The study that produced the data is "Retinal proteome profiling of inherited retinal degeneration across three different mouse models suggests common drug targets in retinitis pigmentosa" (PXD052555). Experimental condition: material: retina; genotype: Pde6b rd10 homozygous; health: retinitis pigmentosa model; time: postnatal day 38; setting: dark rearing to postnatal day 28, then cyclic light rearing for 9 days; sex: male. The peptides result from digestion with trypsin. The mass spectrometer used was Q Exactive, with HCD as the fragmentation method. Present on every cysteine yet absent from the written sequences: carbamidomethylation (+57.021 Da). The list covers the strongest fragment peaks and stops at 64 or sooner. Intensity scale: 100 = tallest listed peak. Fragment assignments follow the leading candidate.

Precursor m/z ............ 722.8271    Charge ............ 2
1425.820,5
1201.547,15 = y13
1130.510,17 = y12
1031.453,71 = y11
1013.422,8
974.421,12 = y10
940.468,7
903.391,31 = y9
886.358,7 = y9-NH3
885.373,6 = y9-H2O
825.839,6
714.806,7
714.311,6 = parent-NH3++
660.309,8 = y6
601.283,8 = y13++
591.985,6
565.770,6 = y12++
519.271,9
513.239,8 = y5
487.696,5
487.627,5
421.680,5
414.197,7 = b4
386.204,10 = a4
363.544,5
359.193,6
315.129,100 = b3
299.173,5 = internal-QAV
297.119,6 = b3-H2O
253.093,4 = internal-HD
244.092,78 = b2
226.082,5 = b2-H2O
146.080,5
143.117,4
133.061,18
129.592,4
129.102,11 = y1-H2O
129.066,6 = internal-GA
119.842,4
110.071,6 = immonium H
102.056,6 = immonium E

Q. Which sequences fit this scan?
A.
- DQAVGAGGEFGGHDK, 0.99

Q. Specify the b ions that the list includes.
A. b2, b3 and b4.

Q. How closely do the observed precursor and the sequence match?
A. The m/z calculates to 722.8262, so the error is +1.2 ppm.

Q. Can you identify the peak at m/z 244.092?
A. m/z 244.092 is assigned as b2, that is, the first 2 residues (DQ), charge 1+.